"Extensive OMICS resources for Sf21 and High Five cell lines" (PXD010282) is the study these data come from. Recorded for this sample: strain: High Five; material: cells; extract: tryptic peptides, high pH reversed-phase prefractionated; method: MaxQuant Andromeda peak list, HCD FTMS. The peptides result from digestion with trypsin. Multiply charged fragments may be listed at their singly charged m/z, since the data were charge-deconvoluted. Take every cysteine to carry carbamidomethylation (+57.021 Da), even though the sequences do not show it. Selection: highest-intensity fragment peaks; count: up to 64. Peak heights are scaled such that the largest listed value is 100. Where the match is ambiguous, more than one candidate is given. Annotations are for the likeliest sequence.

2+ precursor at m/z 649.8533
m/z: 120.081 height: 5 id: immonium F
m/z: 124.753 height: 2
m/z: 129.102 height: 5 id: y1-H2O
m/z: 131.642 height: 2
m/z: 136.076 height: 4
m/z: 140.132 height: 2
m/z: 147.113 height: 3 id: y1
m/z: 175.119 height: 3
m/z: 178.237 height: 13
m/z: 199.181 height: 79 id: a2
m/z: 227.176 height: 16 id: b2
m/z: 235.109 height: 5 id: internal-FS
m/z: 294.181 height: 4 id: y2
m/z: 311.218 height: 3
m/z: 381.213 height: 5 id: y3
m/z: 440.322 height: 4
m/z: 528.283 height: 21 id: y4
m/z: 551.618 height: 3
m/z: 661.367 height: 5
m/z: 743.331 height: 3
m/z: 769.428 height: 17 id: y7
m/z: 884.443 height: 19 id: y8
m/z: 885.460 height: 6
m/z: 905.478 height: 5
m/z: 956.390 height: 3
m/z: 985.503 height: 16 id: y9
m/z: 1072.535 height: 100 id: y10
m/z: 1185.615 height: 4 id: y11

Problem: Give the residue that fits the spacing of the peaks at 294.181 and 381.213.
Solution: Gap of 87.032 observed, consistent with residue mass 87.032 for serine (S).

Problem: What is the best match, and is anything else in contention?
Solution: IISTN[+0.9840]GAIFSFK, very high

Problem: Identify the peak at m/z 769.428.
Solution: The peak at m/z 769.428 is y7: the last 7 residues (GAIFSFK), charge 1+.

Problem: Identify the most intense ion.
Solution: The ion observed at m/z 1072.535 is y10. It represents the last 10 residues (STNGAIFSFK), charge 1+.

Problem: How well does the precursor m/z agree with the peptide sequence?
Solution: The calculated m/z comes out at 649.8532, for an error of +0.2 ppm.

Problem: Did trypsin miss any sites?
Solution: No site was missed.